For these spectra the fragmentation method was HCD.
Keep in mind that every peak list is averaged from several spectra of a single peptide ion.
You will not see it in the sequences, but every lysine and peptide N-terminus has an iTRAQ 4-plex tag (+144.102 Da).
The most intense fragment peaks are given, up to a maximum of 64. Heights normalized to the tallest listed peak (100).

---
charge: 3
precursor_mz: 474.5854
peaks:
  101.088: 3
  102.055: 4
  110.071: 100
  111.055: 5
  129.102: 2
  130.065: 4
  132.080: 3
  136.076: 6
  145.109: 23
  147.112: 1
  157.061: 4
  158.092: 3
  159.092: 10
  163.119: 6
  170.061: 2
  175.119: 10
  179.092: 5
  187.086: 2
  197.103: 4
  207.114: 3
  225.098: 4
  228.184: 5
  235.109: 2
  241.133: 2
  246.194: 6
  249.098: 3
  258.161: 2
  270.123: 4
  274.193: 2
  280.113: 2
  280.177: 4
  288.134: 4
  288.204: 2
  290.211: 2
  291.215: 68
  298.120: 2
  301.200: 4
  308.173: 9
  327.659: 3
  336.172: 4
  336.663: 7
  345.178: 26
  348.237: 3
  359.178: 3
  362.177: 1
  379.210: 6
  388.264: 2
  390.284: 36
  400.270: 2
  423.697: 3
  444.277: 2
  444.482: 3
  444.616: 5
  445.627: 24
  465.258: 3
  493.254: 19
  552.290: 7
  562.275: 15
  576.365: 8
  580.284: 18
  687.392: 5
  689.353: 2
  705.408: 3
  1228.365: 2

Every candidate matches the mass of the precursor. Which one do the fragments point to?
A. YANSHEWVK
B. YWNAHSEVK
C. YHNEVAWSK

The answer is A.

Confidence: 0.99
Peak labels:
- 291.215: y1 +K
- 390.284: y2 +V
- 576.365: y3 +W
- 705.408: y4 +E
- 465.258: y6^2+ +SH
- 308.173: b1 +Y
- 379.210: b2 +A
- 493.254: b3 +N
- 580.284: b4 +S
- 359.178: b5^2+ +H
- 423.697: b6^2+ +E
- 274.193: y1-17
- 687.392: y4-18
- 562.275: b4-18
- 280.177: a1
- 552.290: a4
- 197.103: int SH-28
- 225.098: int SH
- 102.055: immonium E
- 110.071: immonium H
- 136.076: immonium Y
- 159.092: immonium W
- 145.109: intact tag